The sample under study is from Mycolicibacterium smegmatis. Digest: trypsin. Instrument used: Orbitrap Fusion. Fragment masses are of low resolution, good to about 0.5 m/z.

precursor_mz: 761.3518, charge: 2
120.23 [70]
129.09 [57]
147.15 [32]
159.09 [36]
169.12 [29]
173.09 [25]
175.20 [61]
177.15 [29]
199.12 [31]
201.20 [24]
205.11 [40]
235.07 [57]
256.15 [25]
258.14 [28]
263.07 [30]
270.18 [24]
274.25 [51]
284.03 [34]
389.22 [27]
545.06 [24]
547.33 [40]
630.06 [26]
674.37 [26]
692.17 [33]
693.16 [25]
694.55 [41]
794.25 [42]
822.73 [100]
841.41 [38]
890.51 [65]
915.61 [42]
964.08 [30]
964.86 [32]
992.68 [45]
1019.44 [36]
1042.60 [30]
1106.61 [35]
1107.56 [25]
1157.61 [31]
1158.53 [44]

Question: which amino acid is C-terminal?
K (lysine).

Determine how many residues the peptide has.
13 residues.

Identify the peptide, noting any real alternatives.
FGFSEIM[Oxidation]M[Oxidation]GTLEK
Confidence: high

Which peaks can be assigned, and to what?
129.09 y1-H2O
147.15 y1
177.15 a2
205.11 b2
258.14 y2-H2O
389.22 y3
547.33 y5
694.55 y6
841.41 y7

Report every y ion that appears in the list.
y1, y3, y5, y6 and y7.